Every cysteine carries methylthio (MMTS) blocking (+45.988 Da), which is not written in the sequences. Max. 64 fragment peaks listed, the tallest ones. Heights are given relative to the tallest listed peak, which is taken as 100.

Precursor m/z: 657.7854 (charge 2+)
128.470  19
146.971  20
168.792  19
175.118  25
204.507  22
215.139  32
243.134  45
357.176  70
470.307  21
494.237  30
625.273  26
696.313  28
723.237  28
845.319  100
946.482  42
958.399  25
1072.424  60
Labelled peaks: y1 (175.118); a2 (215.139); b2 (243.134); b3 (357.176); y4 (494.237); y5 (625.273); y6 (696.313); y7 (845.319); y8 (958.399); y9 (1072.424)
Candidate peptides:
* IENLCAMGFDR (confident, 99%)
Intensity explained: 72%
Backbone bonds with an ion: 7 of 10
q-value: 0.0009
Order not shown by the fragments: I1-E2, G8-D10

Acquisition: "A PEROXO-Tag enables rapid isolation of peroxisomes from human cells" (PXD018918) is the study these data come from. The origin of the sample is Homo sapiens. Conditions of this sample: strain: HEK293T; material: whole-cell lysate; extract: none (whole-cell digest); pool: Control-PEROXO and HA-PEROXO cells combined, high pH fractionated. Digestion of the proteins employed trypsin. Which instrument? Q Exactive HF-X.